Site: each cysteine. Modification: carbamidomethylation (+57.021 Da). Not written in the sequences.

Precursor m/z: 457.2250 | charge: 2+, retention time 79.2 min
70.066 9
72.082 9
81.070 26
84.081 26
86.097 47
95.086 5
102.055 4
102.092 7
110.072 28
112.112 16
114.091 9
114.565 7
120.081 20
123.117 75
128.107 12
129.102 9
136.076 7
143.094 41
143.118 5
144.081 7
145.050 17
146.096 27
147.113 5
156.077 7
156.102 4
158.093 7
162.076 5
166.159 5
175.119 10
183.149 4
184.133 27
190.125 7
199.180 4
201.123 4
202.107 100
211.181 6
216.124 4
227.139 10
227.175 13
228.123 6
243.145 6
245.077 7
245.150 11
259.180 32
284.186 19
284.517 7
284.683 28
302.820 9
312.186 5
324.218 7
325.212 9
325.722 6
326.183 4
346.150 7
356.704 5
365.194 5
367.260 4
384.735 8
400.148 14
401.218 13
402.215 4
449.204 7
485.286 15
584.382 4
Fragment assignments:
86.097 imm L/I
259.180 a2
110.072 imm H
120.081 imm F
112.112 a1
400.148 y3
401.218 b3
245.077 y2-H2O
365.194 internal NIH
102.055 imm E
326.183 b5^2
Likeliest peptide: (+26)-LFNIHED (0.25); alternatively something unlisted (0.75)
Precursor neutral mass: 912.435 Da

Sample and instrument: Origin (species): Mus musculus. Sample details: strain: C57BL/6; material: jejunum enterocytes. Proteolytic enzyme: trypsin. Precursors were fragmented using HCD.